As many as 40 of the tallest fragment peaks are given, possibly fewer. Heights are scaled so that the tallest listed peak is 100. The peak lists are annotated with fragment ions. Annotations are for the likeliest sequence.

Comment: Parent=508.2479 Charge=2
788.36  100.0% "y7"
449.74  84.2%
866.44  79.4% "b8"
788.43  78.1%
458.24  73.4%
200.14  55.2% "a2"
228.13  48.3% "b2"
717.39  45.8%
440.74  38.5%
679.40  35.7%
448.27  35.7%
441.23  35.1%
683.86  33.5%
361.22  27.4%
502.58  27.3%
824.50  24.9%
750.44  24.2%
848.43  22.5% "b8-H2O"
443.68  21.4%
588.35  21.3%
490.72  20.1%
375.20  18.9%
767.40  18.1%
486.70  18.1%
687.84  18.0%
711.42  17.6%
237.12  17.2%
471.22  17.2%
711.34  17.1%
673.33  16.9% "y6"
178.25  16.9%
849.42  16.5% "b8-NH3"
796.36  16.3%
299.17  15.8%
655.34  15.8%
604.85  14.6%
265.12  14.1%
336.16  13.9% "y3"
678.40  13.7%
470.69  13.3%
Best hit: NLDVHTSVM, probability 99%
Chemical formula: C42H70N12O15S; Theoretical neutral mass: 1014.4804 Da; Explained intensity: 28%; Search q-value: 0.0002; Species: Homo sapiens; Precursor neutral mass: 1014.481 Da; Residues whose order the peaks leave open: N1-L2, V4-T6, S7-V8
Looks chimeric with: NLAENISRV/2 at m/z 508.28, with b3 299.17, y3 361.22, y5 588.35, b6 655.34, y6 717.39, y7 788.43

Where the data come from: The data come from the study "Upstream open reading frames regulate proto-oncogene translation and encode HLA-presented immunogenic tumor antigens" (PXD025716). This sample is of Homo sapiens origin. Sample conditions: material: CD34-enriched hematopoietic progenitor cells from mobilized blood; clinical group: benign (no hematological malignancy); extract: HLA class I peptides (W6/32 immunoaffinity); method: nano-LC-MS/MS, Orbitrap Fusion Lumos, CID, positive. These peptides were analyzed without prior protease digestion. Ion dissociation was performed by CID.